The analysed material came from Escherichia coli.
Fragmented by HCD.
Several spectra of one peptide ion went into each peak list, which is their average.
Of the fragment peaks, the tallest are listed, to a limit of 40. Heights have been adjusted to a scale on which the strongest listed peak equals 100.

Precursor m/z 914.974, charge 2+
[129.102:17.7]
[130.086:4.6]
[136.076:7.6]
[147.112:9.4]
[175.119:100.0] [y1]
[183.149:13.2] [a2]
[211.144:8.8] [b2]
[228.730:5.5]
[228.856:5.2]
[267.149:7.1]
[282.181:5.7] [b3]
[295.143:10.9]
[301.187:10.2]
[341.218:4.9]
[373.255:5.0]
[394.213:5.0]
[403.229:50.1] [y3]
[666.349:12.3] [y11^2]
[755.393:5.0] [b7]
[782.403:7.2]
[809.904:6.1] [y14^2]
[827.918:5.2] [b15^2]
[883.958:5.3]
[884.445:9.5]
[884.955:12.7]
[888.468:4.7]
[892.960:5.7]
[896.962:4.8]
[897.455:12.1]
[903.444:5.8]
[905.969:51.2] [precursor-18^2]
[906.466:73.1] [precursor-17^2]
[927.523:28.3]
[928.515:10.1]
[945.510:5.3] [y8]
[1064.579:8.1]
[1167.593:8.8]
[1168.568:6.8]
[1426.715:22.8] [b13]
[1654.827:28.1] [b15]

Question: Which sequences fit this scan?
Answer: PIASEKEEGTRLDLDR - 99%

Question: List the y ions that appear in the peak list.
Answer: y1, y3, y8, y11 and y14.